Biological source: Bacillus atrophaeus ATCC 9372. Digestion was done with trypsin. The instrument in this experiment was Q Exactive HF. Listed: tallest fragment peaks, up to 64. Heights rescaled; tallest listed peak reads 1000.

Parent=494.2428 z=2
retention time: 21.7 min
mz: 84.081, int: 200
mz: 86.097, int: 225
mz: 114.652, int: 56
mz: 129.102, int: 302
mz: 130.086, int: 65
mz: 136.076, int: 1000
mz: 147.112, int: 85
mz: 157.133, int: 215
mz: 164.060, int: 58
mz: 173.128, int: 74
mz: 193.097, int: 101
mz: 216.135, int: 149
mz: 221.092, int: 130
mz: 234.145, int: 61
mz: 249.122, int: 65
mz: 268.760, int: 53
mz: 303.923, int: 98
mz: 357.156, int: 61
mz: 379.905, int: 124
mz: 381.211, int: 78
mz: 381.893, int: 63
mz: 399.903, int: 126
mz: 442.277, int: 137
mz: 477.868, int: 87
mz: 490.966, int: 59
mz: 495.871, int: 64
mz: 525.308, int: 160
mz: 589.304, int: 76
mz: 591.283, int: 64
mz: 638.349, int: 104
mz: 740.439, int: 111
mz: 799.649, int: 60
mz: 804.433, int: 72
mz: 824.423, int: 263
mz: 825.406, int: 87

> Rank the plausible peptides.
YGEEKFSK (near certain)

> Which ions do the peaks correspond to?
147.112 -> y1; 234.145 -> y2; 381.211 -> y3; 638.349 -> y5; 824.423 -> y7; 221.092 -> b2; 129.102 -> y1-18; 130.086 -> y1-17; 216.135 -> y2-18; 193.097 -> a2; 84.081 -> Imm-K-17; 136.076 -> Imm-Y